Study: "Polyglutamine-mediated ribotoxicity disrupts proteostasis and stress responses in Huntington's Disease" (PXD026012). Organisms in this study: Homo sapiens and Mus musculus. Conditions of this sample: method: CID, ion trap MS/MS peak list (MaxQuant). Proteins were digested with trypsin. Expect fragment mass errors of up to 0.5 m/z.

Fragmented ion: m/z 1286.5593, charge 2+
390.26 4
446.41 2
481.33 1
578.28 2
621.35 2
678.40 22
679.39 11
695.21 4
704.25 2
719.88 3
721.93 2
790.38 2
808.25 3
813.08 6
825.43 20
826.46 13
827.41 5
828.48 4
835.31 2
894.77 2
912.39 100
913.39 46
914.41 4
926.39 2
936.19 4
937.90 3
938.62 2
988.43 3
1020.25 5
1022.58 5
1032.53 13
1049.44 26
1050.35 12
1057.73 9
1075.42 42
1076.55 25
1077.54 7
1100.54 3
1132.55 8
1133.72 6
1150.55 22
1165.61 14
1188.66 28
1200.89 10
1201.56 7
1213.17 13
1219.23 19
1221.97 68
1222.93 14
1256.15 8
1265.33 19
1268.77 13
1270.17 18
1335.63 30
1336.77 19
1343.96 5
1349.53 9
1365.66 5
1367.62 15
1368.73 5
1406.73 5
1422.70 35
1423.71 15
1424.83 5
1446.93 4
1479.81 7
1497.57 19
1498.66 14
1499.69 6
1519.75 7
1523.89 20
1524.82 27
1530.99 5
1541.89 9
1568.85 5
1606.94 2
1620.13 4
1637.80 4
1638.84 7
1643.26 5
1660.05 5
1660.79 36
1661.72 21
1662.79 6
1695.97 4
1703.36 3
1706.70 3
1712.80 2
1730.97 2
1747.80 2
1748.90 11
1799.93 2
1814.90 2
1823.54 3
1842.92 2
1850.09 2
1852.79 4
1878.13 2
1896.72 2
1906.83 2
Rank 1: [+43.0058]-SLDDSC[+57.0215]SQLTSFLYSFC[+57.0215]QQSR (probable, 90%)
PTMs: carbamylation on the N-terminus, carbamidomethylation on C6 and carbamidomethylation on C17
Error: +1.3 ppm
Backbone bonds with an ion: 12 of 20
Measured neutral mass: 2571.104 Da
Order taken from the database: L2-C6, Q8-L9, C17-Q18, Q19-R21
Fragment annotation: {"390.26": "y3", "678.40": "y5", "679.39": "y5+i", "790.38": "b7-H2O", "808.25": "b7", "825.43": "y6", "826.46": "y6+i", "912.39": "y7", "913.39": "y7+i", "926.39": "y15^2", "1032.53": "b9-NH3", "1049.44": "b9", "1050.35": "b9+i", "1075.42": "y8", "1076.55": "y8+i", "1132.55": "b10-H2O", "1133.72": "b10-H2O+i", "1150.55": "b10", "1188.66": "y9", "1221.97": "y20^2", "1335.63": "y10", "1336.77": "y10+i", "1367.62": "b12-NH3", "1368.73": "b12-NH3+i", "1422.70": "y11", "1423.71": "y11+i", "1479.81": "b13-H2O", "1497.57": "b13", "1498.66": "b13+i", "1523.89": "y12", "1660.79": "b14", "1661.72": "b14+i", "1747.80": "b15"}